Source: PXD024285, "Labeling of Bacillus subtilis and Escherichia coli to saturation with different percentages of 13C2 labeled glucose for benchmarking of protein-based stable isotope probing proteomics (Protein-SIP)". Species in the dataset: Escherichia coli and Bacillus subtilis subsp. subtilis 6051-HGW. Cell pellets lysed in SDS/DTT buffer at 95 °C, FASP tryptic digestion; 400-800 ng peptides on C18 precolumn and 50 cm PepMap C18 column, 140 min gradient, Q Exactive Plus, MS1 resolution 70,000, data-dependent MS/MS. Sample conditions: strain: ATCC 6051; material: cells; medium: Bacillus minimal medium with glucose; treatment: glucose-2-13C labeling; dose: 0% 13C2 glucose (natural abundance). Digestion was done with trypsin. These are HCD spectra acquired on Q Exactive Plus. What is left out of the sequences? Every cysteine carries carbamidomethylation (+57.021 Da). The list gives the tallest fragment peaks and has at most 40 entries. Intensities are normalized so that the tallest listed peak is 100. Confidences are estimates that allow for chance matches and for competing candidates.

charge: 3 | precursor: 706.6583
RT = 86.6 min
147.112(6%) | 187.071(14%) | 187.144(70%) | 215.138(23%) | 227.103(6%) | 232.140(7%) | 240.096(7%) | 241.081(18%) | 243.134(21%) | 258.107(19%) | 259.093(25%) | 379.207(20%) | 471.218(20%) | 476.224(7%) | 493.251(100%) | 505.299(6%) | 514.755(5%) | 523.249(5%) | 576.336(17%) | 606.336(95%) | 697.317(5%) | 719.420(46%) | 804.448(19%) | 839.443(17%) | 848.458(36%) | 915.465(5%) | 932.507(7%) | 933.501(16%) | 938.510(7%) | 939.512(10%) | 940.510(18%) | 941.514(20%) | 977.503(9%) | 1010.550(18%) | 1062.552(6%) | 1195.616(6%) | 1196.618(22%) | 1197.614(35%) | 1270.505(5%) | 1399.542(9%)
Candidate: IENNPEGEEEEELINFGR
ID confidence: near certain
Modified residues: none
Monoisotopic mass: 2116.9549 Da
Backbone bonds with an ion: 10 of 17
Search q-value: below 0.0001
Protein match: Probable flavodoxin 2 (ykuP, O34589)
Protein positions: 124-141
Species: Bacillus subtilis
Observed mass: 2116.953 Da
Order not fixed by the main ion series: I1-E2, P5-E6, G7-E10, G17-R18
Peak assignments:
232.140: y2
379.207: y3
493.251: y4
606.336: y5
719.420: y6
848.458: y7
977.503: y8
243.134: b2
471.218: b4
697.317: b6
1270.505: b11
1399.542: b12
476.224: y4-NH3
215.138: a2
187.071: int. EG
227.103: int. PE
241.081: int. EE-H2O
259.093: int. EE